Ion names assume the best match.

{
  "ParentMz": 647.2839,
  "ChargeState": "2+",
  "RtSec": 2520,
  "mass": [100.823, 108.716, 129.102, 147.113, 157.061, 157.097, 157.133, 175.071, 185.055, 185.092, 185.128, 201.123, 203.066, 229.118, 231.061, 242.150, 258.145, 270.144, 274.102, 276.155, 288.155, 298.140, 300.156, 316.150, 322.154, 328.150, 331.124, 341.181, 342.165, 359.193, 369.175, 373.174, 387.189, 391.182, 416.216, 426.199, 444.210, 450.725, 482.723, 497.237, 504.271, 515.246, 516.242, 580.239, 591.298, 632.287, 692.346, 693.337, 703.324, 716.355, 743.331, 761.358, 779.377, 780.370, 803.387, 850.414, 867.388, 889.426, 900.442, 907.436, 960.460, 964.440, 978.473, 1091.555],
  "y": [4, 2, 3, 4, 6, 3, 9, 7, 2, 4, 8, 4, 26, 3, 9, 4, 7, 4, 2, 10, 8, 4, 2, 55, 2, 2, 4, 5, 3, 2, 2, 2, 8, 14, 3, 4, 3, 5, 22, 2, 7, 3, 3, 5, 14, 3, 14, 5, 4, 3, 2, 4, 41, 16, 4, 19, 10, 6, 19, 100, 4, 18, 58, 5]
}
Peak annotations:
m/z 203.07: a2
m/z 231.06: b2
m/z 322.15: y2
m/z 450.73: y8-CH4SO^2
m/z 482.72: y8^2
m/z 516.24: y4-CH4SO
m/z 580.24: y4
m/z 716.36: y6-CH4SO
m/z 803.39: y7-CH4SO
m/z 867.39: y7
m/z 900.44: y8-CH4SO
m/z 964.44: y8
ID: DDVPSSIEEM[Oxidation]R (99%)
Mods: oxidation on M10
Chemical formula: C51H84N14O23S
Monoisotopic mass: 1292.5554 Da
Precursor mass error: -1.7 ppm
Bond coverage: 5 of 10
Organism: Segatella baroniae
Order taken from the database: S5-I7, M10-R11
Likely also present: SDLAGASTSLDEK/2 at m/z 647.31, with y1 147.11, y2 276.16, b3 316.15, b4 387.19, y3 391.18, b5 444.21, b6 515.25, y5 591.30, y6 692.35, b8 703.32, y7 779.38, y8 850.41, y9 907.44, y10 978.47, y11 1091.56

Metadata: The sample was prepared from Segatella baroniae B14. Conditions of this sample: strain: B14; material: cells; medium: M2-B. Proteins were proteolysed with trypsin. The instrument in this experiment was Q Exactive HF; ions were fragmented by HCD.